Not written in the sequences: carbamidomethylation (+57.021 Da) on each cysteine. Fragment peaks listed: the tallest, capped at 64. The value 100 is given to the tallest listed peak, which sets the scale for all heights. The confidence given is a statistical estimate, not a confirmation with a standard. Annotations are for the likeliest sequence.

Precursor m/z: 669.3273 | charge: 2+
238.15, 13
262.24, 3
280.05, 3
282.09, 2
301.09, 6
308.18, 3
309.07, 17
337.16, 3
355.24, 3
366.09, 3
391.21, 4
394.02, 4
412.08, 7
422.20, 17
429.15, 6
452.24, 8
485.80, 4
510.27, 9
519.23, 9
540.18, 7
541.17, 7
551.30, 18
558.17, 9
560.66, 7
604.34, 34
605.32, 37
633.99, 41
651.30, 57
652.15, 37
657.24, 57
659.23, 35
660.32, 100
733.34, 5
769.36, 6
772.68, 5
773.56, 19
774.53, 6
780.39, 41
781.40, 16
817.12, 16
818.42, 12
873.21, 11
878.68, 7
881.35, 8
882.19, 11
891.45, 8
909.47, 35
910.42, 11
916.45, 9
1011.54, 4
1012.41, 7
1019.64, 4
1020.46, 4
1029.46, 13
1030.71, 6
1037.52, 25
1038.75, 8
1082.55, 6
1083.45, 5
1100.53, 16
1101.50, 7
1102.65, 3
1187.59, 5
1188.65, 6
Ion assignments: 238.15 y2 +SK[Label:2H(4)]; 309.07 y3 +A; 422.20 y4 +L; 551.30 y5 +E; 780.39 y7 +TQ; 909.47 y8 +E; 1037.52 y9 +Q; 519.23 y9 2+; 301.09 b4; 429.15 b5 +Q; 558.17 b6 +E; 659.23 b7 +T; 916.45 b9 +QE; 1029.46 b10 +L; 1100.53 b11 +A; 1187.59 b12 +S; 891.45 y8-H2O; 1019.64 y9-H2O; 510.27 y9-H2O 2+; 412.08 b5-NH3; 540.18 b6-H2O; 769.36 b8-H2O; 1011.54 b10-H2O; 1012.41 b10-NH3; 1082.55 b11-H2O; 660.32 parent-H2O 2+; 781.40 y7 M+1; 910.42 y8 M+1; 1101.50 b11 M+1
Peptide call: GGGEQETQELASK[Label:2H(4)], 99%
PTMs: a SILAC label on K13; Error: -0.6 ppm; Cleavages seen: 9 of 12; Neutral mass: 1336.640 Da; Order not fixed by the main ion series: G1-E4

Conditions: Sample: Homo sapiens. Conditions of this sample: strain: Flp-In T-REx 293; material: cells; time: 3 h induction. Proteins were proteolysed with trypsin. The mass spectrometer used for acquisition was LTQ Orbitrap Elite. Fragments were measured at unit resolution, so match them within 0.5 m/z.